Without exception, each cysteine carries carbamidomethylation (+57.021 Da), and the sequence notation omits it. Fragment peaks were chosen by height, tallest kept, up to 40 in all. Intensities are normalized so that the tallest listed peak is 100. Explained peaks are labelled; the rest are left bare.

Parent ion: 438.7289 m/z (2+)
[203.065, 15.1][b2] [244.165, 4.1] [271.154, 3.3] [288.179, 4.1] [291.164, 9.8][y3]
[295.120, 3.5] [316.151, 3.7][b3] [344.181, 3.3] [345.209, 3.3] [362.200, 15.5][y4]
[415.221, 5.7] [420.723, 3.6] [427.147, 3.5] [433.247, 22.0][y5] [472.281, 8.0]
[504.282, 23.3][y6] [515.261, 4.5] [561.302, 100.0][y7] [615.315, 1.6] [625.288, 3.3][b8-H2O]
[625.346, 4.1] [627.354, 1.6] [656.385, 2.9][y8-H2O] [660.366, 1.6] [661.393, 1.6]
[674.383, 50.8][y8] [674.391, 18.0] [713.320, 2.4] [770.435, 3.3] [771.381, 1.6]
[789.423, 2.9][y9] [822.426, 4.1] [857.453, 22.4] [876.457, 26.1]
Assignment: SDLGAAAGSK [99%]
Formula: C35H61N11O15
Residues the ladder does not order: G8-K10

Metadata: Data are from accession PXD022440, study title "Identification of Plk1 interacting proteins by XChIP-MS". Sample: Xenopus laevis. The study asks which chromatin-bound and nuclear proteins interact with Polo-like kinase 1 during unperturbed DNA replication in Xenopus egg extracts. Sperm nuclei replicated in extract for 15 or 60 minutes were cross-linked, their chromatin was sheared, and it was immunoprecipitated with anti-Plk1 or pre-immune control serum before shotgun proteomics. Conditions of this sample: material: chromatin immunoprecipitate from sperm nuclei replicated in egg extract; extract: formaldehyde cross-linked chromatin immunoprecipitation, in-gel tryptic digest. Protein cleavage by trypsin. Source instrument: TripleTOF 4600.